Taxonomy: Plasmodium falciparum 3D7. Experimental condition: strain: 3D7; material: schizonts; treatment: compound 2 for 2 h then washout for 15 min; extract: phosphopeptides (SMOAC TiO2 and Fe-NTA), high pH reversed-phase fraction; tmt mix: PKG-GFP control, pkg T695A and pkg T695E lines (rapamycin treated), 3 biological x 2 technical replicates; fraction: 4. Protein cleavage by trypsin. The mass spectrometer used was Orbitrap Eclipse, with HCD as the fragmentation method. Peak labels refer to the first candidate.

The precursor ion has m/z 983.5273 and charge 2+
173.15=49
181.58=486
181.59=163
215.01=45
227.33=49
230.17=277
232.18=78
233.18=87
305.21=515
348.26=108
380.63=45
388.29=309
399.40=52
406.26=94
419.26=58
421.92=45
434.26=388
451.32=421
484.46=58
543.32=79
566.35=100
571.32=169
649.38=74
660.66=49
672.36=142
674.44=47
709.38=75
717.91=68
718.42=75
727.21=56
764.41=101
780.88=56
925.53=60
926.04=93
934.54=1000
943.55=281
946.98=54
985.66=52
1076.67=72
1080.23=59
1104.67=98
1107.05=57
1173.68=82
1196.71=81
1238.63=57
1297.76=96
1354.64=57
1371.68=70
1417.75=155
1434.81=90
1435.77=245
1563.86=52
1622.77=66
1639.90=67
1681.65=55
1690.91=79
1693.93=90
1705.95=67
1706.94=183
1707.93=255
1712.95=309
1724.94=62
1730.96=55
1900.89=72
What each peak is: 305.21: cleaved tag | 406.26: a1 | 434.26: b1 | 451.32: y1 | 543.32: a2 | 566.35: y2 | 571.32: b2 | 649.38: y6-H3PO4²⁺ | 672.36: b3 | 709.38: b7-H3PO4²⁺ | 717.91: y7-H3PO4²⁺ | 718.42: y7-H3PO4²⁺+i | 764.41: y4-H3PO4 | 934.54: p-H3PO4²⁺ | 1076.67: a4 | 1104.67: b4 | 1173.68: b5-H3PO4 | 1196.71: y5-H3PO4 | 1297.76: y6-H3PO4 | 1417.75: b7-H3PO4 | 1434.81: y7-H3PO4
Assignment: [+304.2071]-EHTK[+304.2071]S[+79.9663]EDK[+304.2071]
How sure: 99%
Next best: none
Molecular formula: C63[13C]21H140N15[15N]6O29P; Calculated mass: 1965.0390 Da; Precursor error: +0.5 ppm; Intensity explained: 46%; Bonds covered: 6 of 7; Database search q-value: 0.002; Source protein: Ubiquitin-like domain-containing protein (PF3D7_0819600, Q8IB31); Residues: 209-216; Stretches of unproven order: S5-E6